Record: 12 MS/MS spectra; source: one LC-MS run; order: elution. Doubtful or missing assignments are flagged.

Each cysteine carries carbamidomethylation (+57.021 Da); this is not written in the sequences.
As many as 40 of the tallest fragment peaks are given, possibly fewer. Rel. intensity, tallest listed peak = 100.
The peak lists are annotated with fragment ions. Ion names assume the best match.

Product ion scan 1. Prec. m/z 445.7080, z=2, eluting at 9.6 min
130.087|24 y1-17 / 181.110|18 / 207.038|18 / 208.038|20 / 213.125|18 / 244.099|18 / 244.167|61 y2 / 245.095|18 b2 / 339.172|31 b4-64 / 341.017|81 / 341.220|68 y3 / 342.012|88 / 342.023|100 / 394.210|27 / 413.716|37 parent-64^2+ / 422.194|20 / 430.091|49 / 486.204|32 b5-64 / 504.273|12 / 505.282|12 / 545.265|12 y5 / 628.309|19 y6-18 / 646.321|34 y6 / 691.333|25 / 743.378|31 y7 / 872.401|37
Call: M[Oxidation]PTGM[Oxidation]PPK
Estimated probability: 99%
Calculated mass: 889.4038 Da; Share of listed intensity explained: 40%; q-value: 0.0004; Precursor neutral mass: 889.401 Da; Residues whose order the peaks leave open: G4-M5, P7-K8

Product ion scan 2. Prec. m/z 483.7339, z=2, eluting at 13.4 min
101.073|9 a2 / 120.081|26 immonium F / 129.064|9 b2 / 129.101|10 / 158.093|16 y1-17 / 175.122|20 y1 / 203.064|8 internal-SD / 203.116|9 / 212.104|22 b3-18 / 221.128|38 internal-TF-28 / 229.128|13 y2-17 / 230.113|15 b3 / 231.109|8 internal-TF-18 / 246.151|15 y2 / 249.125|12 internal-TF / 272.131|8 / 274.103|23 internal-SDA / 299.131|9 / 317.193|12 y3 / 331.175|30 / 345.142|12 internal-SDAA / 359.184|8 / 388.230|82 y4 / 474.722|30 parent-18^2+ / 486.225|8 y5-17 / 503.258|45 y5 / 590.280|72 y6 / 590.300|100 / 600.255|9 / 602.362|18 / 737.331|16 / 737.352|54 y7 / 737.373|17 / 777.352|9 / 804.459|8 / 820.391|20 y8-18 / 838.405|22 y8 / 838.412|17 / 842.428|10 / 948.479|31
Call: GATFSDAAAR
Estimated probability: 99%
Calculated mass: 965.4567 Da; Share of listed intensity explained: 66%; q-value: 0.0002; Precursor neutral mass: 965.453 Da; Residues whose order the peaks leave open: G1-A2

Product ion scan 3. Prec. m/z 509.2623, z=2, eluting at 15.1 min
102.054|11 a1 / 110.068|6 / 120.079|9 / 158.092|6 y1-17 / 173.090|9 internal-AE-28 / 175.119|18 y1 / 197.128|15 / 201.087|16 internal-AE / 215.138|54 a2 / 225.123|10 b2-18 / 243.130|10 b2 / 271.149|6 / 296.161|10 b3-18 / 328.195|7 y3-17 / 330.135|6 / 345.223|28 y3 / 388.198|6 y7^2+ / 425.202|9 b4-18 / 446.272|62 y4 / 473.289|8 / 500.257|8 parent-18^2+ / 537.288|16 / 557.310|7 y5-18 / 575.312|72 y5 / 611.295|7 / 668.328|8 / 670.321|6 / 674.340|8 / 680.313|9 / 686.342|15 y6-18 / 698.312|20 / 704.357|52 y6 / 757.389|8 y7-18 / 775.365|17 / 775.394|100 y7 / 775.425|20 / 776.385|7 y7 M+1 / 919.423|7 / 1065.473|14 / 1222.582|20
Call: ELAEETGLR
Estimated probability: 99%
Calculated mass: 1016.5138 Da; Share of listed intensity explained: 72%; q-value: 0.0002; Precursor neutral mass: 1016.510 Da; Residues whose order the peaks leave open: E1-L2, G7-L8
Looks chimeric with: RNPDGTGLGVFDEHHQPR/4 at m/z 508.75, with b2 271.149, y4 537.288, y5 674.340, b7 698.312, y8 1065.473

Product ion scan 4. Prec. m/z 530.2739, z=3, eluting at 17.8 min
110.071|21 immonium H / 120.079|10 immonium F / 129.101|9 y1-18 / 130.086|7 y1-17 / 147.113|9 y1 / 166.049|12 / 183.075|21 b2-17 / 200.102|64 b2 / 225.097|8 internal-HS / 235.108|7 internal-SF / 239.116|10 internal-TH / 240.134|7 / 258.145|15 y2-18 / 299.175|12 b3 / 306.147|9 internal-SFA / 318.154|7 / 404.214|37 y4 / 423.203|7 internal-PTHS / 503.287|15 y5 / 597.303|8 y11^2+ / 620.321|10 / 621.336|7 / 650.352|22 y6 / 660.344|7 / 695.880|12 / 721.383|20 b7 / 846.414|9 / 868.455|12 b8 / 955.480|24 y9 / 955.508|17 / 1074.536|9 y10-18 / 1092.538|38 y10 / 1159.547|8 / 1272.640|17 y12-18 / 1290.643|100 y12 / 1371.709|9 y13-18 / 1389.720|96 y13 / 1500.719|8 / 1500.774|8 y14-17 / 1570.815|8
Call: AQVPTHSFAFVGAEK
Estimated probability: 99%
Calculated mass: 1587.8045 Da; Share of listed intensity explained: 85%; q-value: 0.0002; Precursor neutral mass: 1587.800 Da; Residues whose order the peaks leave open: A1-Q2, G12-E14

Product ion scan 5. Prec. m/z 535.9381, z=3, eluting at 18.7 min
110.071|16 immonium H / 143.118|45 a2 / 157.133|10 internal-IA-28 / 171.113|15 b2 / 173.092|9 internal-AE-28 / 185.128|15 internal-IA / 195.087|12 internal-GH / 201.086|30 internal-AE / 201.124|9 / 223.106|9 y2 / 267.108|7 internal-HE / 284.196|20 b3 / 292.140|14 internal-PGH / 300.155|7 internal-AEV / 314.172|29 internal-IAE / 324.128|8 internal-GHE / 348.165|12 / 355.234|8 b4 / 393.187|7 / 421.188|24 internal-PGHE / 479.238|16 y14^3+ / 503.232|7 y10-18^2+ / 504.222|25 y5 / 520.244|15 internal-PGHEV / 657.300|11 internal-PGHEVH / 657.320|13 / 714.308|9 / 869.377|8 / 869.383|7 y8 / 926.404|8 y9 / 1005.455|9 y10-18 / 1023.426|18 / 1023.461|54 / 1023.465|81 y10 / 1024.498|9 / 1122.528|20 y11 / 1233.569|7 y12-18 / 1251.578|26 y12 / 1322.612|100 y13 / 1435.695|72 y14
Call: GLIAEVPGHEVHGSGF
Estimated probability: 99%
Calculated mass: 1604.7947 Da; Share of listed intensity explained: 83%; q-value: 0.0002; Precursor neutral mass: 1604.792 Da; Residues whose order the peaks leave open: G1-L2, H9-V11, H12-S14, G15-F16

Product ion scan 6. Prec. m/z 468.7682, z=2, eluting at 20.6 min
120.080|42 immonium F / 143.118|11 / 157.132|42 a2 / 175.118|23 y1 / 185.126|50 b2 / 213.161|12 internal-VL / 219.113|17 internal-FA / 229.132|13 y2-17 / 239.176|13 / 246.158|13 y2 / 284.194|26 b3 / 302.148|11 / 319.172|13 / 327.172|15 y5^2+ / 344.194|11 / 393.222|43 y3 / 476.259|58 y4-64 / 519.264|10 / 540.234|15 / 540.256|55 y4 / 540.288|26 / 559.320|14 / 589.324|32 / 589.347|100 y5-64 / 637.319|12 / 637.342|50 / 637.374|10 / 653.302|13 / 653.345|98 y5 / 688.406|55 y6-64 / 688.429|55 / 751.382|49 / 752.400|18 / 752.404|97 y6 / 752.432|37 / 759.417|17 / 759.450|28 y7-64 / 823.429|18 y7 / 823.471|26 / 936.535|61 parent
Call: LAVLM[Oxidation]FAR
Estimated probability: 99%
Calculated mass: 935.5263 Da; Share of listed intensity explained: 66%; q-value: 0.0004; Precursor neutral mass: 935.522 Da; Residues whose order the peaks leave open: none

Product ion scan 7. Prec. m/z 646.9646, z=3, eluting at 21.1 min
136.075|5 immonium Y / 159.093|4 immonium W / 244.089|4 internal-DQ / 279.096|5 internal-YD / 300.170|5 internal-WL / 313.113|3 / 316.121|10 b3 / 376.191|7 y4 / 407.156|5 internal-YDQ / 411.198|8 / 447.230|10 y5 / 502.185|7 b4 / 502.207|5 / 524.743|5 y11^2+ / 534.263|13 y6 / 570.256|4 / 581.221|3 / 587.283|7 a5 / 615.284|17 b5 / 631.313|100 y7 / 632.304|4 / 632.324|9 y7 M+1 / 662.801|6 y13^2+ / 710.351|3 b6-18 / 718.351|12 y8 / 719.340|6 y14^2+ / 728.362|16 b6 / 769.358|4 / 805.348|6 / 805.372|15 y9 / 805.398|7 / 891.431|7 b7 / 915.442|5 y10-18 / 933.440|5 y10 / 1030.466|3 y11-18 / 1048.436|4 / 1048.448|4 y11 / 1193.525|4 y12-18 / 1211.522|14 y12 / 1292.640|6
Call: ADEWLLYDQSSPSASGGR
Estimated probability: 99%
Calculated mass: 1937.8755 Da; Share of listed intensity explained: 85%; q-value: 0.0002; Precursor neutral mass: 1937.872 Da; Residues whose order the peaks leave open: A1-E3, S15-R18

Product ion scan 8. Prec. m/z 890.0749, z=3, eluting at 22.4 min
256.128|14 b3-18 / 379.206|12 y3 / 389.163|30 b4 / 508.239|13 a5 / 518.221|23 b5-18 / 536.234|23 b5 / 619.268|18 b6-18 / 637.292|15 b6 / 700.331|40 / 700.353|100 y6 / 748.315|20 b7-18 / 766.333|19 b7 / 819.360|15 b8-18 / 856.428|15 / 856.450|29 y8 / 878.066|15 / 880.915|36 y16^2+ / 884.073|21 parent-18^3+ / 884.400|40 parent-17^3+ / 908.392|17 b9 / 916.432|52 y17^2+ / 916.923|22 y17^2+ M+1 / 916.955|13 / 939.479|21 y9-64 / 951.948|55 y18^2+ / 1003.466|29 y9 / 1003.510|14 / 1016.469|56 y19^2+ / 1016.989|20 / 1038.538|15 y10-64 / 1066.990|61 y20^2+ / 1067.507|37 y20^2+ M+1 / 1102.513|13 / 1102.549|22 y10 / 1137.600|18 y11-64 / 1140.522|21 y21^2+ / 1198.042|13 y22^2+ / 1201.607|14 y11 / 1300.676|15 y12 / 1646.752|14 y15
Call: ATTDFTEAANCADVVVM[Oxidation]GVPSHGFR
Estimated probability: 99%
Calculated mass: 2667.2057 Da; Share of listed intensity explained: 87%; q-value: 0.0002; Precursor neutral mass: 2667.203 Da; Residues whose order the peaks leave open: A1-T3, C11-D13, G18-V19, P20-H22, G23-R25

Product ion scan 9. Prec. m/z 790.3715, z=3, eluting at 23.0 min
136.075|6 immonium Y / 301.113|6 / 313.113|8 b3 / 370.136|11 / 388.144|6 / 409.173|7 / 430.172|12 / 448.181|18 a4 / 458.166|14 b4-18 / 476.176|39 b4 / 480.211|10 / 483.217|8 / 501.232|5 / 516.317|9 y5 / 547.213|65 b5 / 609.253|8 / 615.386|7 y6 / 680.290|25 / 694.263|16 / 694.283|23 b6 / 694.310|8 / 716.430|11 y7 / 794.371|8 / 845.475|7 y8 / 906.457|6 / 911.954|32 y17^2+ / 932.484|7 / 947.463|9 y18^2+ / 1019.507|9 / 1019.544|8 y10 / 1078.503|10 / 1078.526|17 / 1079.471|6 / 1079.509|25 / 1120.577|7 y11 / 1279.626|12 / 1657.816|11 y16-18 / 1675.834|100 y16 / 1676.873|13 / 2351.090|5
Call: [Gln->pyro-Glu]-QNSYAFPAINCTSSETVNAAIK
Estimated probability: 99%
Calculated mass: 2368.1005 Da; Share of listed intensity explained: 61%; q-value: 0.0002; Precursor neutral mass: 2368.093 Da; Residues whose order the peaks leave open: Q1-S3, P7-C11, N18-K22

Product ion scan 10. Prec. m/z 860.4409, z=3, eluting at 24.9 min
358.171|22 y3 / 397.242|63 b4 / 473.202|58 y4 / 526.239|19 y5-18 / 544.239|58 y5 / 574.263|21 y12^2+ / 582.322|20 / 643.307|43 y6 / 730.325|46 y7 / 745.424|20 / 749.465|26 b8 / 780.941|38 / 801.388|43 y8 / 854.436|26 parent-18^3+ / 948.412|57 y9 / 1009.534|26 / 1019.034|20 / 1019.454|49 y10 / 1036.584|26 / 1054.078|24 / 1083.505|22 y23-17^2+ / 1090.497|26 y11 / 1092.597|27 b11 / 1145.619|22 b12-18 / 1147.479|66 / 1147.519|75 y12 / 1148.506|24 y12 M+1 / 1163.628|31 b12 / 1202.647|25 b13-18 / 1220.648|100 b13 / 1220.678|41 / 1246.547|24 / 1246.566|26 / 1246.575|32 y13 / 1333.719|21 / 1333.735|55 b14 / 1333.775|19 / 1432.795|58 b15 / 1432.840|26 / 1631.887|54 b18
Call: TPVVPAALQNTAGIVGAAM[Oxidation]ASVADTTH
Estimated probability: 99%
Calculated mass: 2578.3061 Da; Share of listed intensity explained: 73%; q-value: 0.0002; Precursor neutral mass: 2578.301 Da; Residues whose order the peaks leave open: T1-V4, P5-L8, Q9-T11, T25-H27

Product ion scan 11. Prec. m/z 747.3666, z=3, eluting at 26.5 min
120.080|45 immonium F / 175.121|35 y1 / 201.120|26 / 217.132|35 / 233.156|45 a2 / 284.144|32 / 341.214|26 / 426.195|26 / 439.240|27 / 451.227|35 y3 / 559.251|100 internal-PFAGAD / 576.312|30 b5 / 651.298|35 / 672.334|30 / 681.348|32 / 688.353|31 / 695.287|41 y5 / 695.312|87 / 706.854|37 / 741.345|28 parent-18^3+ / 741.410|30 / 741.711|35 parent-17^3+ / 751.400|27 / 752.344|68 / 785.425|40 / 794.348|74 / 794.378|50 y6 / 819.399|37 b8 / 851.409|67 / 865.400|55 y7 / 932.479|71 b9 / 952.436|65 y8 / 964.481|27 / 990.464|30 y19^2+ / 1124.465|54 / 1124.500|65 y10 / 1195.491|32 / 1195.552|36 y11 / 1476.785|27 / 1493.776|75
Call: FLPFAGADILAGDSAVDEFER
Estimated probability: 99%
Calculated mass: 2239.0797 Da; Share of listed intensity explained: 46%; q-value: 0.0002; Precursor neutral mass: 2239.078 Da; Residues whose order the peaks leave open: F1-L2, P3-A5, G6-D8, G12-D13, D17-E18, F19-E20

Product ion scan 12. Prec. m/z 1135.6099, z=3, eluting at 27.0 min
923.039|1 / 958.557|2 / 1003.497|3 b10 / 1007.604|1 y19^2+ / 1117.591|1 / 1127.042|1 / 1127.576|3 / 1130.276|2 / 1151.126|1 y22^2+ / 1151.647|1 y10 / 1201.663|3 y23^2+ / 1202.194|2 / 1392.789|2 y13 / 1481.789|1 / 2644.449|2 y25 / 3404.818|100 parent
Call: LGTTASTEEITDTAVAQPLIVAATLLAHQELAR
Estimated probability: 60%
Precursor neutral mass: 3403.808 Da

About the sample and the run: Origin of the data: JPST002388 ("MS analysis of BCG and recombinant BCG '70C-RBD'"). The study checks expression of a recombinant fusion protein (MPB70 C-terminal region with the SARS-CoV-2 spike receptor-binding domain) in Mycobacterium bovis BCG. Culture filtrate and cell lysate of parental BCG and recombinant BCG 70C-RBD were separated by SDS-PAGE, and bands near 40 and 60 kDa were analysed by LC-MS/MS. Protease for the digest: trypsin. Measurements were performed with TripleTOF 5600 as the instrument.